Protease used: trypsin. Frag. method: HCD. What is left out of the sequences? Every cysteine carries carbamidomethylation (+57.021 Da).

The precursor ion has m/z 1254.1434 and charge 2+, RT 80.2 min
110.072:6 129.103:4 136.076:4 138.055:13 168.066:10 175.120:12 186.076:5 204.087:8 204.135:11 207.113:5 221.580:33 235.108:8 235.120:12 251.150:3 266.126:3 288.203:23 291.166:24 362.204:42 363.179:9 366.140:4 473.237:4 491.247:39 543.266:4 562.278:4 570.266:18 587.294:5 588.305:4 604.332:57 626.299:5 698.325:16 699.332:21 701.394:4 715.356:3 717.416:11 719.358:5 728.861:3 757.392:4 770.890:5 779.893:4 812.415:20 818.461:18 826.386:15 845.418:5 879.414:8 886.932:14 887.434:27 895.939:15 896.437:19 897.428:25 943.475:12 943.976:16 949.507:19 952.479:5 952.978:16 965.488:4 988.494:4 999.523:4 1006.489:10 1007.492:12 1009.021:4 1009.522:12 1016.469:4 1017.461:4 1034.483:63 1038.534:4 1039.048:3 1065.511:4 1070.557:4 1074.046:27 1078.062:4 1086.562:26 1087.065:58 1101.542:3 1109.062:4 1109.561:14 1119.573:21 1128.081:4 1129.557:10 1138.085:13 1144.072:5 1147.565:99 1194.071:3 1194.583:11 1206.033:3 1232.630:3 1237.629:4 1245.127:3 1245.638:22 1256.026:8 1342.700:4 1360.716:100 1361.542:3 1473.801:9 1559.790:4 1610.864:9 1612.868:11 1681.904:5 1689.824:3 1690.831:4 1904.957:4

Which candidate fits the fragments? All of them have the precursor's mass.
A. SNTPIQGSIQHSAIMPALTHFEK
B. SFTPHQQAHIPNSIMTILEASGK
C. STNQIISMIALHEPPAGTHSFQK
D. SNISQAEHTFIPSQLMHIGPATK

SFTPHQQAHIPNSIMTILEASGK, option B.

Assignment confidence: 99%
Matched peaks: 1360.716 [y13]; 1147.565 [b10]; 1034.483 [b9]; 1087.065 [y20++ isotope]; 604.332 [y6]; 362.204 [y4]; 491.247 [y5]; 887.434 [b16-H2O++ isotope]; 1086.562 [y20++]; 897.428 [b8]; 291.166 [y3]; 1245.638 [parent-NH3++]; 699.332 [internal PHQQAH]; 1119.573 [a10]; 949.507 [y9]; 896.437 [b16++ isotope]; 818.461 [y8]; 570.266 [b5]; 943.976 [b17-H2O++ isotope]; 698.325 [b6]; 895.939 [b16++]; 826.386 [b7]; 886.932 [b16-H2O++]; 1007.492 [a9 isotope]; 943.475 [b17-H2O++]; 235.120 [internal PH]; 717.416 [y7]; 204.135 [y2]; 1006.489 [a9]; 1129.557 [b10-H2O]; 1473.801 [y14]; 363.179 [internal PHQ]; 1610.864 [y15]; 879.414 [b8-H2O]; 235.108 [b2]; 110.072 [H immonium]; 1681.904 [y16]; 1144.072 [b21-NH3++]; 845.418 [b15++]; 207.113 [a2]; 770.890 [b14-H2O++]; 952.479 [b17++]; 473.237 [y5-H2O]; 129.103 [y1-H2O]; 1017.461 [b9-NH3]; 1690.831 [b15 isotope]; 1109.062 [b20++]; 562.278 [internal PHQQA]; 1342.700 [y13-H2O]; 1078.062 [y20-NH3++]; 1009.021 [b18++]; 1128.081 [y21-H2O++]; 779.893 [b14++]; 1016.469 [b9-H2O]; 1689.824 [b15]; 1245.127 [parent-H2O++]; 251.150 [internal HI]; 266.126 [internal HQ]